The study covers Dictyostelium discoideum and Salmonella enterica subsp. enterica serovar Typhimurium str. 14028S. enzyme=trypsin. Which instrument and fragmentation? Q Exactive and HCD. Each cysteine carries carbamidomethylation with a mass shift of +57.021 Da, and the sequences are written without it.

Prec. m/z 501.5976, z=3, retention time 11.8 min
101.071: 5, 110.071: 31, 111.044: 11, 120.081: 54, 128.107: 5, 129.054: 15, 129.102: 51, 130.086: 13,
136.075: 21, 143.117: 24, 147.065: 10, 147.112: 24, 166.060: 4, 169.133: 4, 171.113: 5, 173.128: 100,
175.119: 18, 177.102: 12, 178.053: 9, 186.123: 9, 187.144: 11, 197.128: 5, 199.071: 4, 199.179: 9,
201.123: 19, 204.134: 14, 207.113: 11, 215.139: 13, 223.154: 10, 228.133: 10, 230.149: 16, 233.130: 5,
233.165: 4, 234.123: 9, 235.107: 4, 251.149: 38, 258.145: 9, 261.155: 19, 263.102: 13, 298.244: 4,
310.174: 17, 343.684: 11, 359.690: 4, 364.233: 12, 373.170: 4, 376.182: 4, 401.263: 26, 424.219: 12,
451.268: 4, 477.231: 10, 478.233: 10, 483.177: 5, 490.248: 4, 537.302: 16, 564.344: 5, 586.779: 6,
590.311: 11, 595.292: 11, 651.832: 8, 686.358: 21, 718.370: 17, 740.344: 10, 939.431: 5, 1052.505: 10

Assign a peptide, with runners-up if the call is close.
SLLHICNQLNYK
How sure: secure, 99%
Next best: n/a

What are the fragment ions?
101.071	immonium Q
110.071	immonium H
129.102	y1-H2O
130.086	y1-NH3
136.075	immonium Y
147.112	y1
173.128	a2
201.123	b2
310.174	y2
364.233	int. LLH
424.219	y3
451.268	b4
537.302	y4
564.344	b5
586.779	y9-NH3++
595.292	y9++
651.832	y10++
939.431	y7

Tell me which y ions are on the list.
y1, y2, y3, y4, y7, y9 and y10.

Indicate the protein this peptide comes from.
WD40 repeat-containing protein (DDB_G0293070, Q54CB5, Dictyostelium discoideum), residues 1052 to 1063.

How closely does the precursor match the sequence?
Theoretical m/z = 501.5977, thus error = -0.1 ppm.